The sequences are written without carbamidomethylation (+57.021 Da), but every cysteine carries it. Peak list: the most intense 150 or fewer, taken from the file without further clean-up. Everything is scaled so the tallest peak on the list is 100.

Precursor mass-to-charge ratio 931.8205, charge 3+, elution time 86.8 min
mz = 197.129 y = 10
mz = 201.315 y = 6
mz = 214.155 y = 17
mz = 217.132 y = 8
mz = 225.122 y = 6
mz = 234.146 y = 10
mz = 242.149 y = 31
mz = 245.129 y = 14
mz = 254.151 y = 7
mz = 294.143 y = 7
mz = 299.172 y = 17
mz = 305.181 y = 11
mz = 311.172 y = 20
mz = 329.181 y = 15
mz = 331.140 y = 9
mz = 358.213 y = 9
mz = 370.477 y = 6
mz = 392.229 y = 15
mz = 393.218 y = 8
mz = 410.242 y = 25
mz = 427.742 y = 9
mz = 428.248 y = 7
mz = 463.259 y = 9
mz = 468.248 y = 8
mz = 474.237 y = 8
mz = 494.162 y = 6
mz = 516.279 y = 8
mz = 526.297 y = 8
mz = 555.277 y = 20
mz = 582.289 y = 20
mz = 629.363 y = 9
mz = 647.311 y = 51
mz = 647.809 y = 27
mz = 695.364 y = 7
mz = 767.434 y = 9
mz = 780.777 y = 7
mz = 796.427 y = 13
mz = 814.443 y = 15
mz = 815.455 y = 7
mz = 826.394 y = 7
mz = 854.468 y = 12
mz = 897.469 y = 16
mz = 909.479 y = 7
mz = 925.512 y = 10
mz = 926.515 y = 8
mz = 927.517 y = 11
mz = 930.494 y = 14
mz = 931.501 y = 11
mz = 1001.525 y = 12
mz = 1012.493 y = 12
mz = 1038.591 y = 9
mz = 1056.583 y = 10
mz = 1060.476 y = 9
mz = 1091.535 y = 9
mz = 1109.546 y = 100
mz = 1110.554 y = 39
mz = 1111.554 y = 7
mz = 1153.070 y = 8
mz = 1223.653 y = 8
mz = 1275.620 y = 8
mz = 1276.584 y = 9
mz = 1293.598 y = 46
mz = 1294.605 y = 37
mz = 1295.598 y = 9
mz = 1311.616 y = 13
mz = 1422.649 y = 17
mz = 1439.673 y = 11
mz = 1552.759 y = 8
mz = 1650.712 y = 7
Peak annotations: 197.129 int VP; 214.155 a2; 217.132 int PF-28; 225.122 b2-17; 234.146 y2; 242.149 b2; 245.129 int PF; 299.172 int LGQ; 305.181 y3; 311.172 b3-18; 329.181 b3; 331.140 int QW(+15.99); 358.213 int PFL; 410.242 b4-18; 468.248 y4; 516.279 int PFLSA; 555.277 y10^2+; 582.289 y5; 629.363 int PFLSAL; 647.311 y11-18^2+; 647.809 y11-18^2+ isotope; 695.364 y6; 767.434 b7-18; 796.427 y7; 854.468 b8-18; 897.469 y8; 925.512 b9-18; 926.515 b9-18 isotope; 1012.493 y9; 1038.591 b10-18; 1091.535 y10-18; 1109.546 y10; 1110.554 y10 isotope; 1111.554 y10 2nd isotope; 1293.598 y11-18; 1294.605 y11-18 isotope; 1295.598 y11-18 2nd isotope; 1311.616 y11; 1422.649 y12-17; 1439.673 y12; 1552.759 y13
Likeliest peptide: QLSVPFLSALGQLQW(+15.99)PDTTLNYASK (prob. 90%)
Modified residues: oxidation on W15 | Formula: C128H197N31O39 | Precursor error: +0.4 ppm | Matched intensity: 75% | Backbone bonds with an ion: 14 of 24 | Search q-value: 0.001 | Species: Aspergillus brasiliensis | Order taken from the database: Q1-L2, V4-Q12, S24-K25

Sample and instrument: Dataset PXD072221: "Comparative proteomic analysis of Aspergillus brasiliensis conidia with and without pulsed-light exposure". Species: Aspergillus brasiliensis CBS 101740. Recorded for this sample: strain: CBS 101740; material: conidia; treatment: untreated control; dose: 0 J/cm2. Digestion of the proteins employed trypsin. Spectrometer: Q Exactive HF.